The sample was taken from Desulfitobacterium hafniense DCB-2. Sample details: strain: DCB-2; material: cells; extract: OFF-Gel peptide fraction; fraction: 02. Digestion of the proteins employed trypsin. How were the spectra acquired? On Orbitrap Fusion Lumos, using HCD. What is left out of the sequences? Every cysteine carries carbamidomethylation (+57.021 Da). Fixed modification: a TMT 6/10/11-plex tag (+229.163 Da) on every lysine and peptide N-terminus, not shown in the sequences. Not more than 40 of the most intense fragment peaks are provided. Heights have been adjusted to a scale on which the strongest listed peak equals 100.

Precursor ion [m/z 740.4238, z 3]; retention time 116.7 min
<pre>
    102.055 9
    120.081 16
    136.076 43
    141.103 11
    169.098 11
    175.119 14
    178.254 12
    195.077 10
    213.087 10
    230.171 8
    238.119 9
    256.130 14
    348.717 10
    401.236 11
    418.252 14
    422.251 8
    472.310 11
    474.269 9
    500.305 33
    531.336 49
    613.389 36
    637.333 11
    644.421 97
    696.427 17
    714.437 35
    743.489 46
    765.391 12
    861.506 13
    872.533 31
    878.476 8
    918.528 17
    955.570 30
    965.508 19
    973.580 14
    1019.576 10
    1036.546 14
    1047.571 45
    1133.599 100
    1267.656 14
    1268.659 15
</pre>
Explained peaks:
175.119 y1
474.269 y4
637.333 y5
765.391 y6
878.476 y7
965.508 y8
1036.546 y9
1133.599 y10
418.252 b2
531.336 b3
644.421 b4
743.489 b5
872.533 b6
973.580 b7
955.570 b7-H2O
141.103 int PA-CO
169.098 int PA
238.119 int PAS-H2O
256.130 int PAS
102.055 Imm-E
136.076 Imm-Y
230.171 intact tag
Proposed peptides:
  STLLVETLPASLQYGLER, 99%
Formula: C97[13C]4H168N23[15N]O31 | Calculated monoisotopic mass: 2218.2412 Da | Share of listed intensity explained: 64% | Bonds covered: 14 of 17 | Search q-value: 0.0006 | From protein: Protein-arginine kinase (mcsB, B8G1T2) | Neutral mass: 2218.250 Da | Termini: one end was not made by the enzyme | Residues the ladder does not order: S1-T2, G15-E17